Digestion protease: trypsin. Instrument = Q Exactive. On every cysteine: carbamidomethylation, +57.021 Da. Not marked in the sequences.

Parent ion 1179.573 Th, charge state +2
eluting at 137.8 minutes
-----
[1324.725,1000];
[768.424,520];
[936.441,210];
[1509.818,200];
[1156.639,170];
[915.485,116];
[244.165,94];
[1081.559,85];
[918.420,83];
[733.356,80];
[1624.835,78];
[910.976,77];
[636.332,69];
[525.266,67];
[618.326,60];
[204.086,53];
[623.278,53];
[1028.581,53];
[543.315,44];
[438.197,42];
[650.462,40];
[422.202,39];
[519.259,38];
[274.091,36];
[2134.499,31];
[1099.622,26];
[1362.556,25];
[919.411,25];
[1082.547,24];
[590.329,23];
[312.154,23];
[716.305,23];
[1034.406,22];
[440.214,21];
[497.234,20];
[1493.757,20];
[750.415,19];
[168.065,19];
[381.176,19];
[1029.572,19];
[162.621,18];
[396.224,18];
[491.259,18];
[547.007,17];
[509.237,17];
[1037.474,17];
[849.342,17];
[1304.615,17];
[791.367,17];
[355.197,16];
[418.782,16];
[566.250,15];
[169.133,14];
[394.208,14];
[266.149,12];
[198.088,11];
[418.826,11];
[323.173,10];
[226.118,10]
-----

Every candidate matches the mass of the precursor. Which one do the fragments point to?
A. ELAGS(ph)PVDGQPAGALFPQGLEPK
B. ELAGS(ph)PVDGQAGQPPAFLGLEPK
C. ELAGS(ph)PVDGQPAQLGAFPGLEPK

Answer: A

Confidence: 0.99
Peak annotations:
internal QP	226.118
y2	244.165
internal PVD	312.154
y3-H2O	355.197
internal PQGL	396.224
b5-H3PO4	440.214
internal PVDGQ	497.234
internal PQGLE	525.266
y5	543.315
b7-H3PO4	636.332
b7-H2O	716.305
y7-H2O	750.415
y7	768.424
b8	849.342
y18^2+	910.976
y8	915.485
b10-H3PO4	936.441
y9	1028.581
b10	1034.406
y10	1099.622
y11	1156.639
y13	1324.725
y15	1509.818
y16	1624.835